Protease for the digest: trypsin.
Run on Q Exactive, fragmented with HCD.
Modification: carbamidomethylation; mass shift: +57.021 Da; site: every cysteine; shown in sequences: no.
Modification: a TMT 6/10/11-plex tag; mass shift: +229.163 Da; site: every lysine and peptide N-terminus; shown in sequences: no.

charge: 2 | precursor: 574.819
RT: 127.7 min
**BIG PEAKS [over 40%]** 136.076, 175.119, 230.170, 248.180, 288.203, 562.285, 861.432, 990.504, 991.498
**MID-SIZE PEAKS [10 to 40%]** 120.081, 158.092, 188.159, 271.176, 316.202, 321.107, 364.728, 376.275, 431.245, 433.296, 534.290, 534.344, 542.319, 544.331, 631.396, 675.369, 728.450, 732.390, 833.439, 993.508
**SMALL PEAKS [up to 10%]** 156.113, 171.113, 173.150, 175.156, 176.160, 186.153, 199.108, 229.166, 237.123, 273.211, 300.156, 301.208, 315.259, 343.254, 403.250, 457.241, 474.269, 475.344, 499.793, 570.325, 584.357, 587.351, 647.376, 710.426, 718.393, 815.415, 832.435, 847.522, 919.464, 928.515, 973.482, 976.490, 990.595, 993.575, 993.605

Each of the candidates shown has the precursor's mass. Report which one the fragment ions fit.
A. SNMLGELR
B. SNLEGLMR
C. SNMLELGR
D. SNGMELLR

Choice A (SNMLGELR). Matched b and y ions per candidate: 11 for A, 5 for B, 8 for C and 6 for D.

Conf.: firm
Assignments: cleaved tag 230.170, y2 288.203, y1 175.119, b6 861.432, b3 562.285, b5 732.390, a6 833.439, b4 675.369, b2 431.245, y1-17 158.092, y2-17 271.176, a3 534.290, y4 474.269, y7 832.435, a4 647.376, int. LGE 300.156, y5 587.351, y6 718.393, y5-17 570.325, a2 403.250, y4-17 457.241, y7-17 815.415